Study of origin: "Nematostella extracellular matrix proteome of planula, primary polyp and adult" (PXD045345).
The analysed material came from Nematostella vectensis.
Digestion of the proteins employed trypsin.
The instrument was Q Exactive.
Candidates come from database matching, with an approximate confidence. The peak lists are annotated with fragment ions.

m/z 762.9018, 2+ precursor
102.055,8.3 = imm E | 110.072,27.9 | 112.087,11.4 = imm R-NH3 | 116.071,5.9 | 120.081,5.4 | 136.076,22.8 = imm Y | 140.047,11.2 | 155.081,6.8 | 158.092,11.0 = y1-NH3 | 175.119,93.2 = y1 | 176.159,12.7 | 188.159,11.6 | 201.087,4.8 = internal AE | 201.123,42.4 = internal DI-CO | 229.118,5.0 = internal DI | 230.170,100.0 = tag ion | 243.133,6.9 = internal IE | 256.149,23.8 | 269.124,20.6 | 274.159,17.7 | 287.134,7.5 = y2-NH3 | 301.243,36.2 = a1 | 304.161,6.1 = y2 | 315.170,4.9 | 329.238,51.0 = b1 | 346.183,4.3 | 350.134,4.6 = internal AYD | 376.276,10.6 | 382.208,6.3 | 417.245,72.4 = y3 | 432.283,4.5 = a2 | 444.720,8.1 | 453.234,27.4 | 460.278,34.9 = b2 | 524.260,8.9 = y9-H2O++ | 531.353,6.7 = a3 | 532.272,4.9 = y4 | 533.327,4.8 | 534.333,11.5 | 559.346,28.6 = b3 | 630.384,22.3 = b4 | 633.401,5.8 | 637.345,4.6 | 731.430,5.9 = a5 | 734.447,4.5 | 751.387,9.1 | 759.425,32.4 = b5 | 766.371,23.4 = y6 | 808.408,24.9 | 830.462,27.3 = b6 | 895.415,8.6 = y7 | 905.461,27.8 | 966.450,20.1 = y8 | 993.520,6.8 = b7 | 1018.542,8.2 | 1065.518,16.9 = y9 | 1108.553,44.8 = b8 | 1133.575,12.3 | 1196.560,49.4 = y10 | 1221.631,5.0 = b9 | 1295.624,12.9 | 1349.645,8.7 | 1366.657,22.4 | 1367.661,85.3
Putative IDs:
#1 [TMT6plex]-VMVAEAYDIER 99%
Elemental formula: C64[13C]4H110N15[15N]O21S
Backbone bonds with an ion: 10 of 10
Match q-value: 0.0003
From protein: Succinate--CoA ligase [GDP-forming] subunit beta, mitochondrial (NEMVEDRAFT_v1g163681, A7RX31)